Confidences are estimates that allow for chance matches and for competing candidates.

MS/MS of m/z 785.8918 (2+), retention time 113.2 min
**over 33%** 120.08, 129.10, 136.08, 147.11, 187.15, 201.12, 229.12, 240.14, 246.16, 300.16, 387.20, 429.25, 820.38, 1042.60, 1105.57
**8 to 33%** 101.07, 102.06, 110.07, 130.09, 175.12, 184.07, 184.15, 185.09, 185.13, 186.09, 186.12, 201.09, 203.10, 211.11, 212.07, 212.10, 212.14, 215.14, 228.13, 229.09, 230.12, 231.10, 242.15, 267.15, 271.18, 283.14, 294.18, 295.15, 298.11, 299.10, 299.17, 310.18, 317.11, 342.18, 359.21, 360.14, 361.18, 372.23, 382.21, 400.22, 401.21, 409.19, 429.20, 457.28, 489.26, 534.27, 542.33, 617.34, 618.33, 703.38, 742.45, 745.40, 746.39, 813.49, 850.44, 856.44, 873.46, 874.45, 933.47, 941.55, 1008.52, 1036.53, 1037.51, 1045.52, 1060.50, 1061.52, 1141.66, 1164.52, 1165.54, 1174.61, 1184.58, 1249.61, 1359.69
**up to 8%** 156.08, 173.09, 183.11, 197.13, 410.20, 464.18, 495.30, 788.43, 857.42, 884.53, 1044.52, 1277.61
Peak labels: 101.07: immonium Q | 102.06: immonium E | 120.08: immonium F | 129.10: y1-H2O | 130.09: y1-NH3 | 147.11: y1 | 203.10: a2 | 231.10: b2 | 294.18: y2 | 360.14: b3 | 1164.52: b10 | 1249.61: a11 | 1277.61: b11
Leading candidate: TEELQNEAINLFK plus a sodium ion in place of a proton (+21.982 Da), site not determined (very low)
Observed mass: 1569.769 Da

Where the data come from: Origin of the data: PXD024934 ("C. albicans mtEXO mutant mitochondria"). Taxonomy: Candida albicans. Digested with trypsin. The measurements used LTQ Orbitrap Elite as the mass spectrometer and HCD for fragmentation.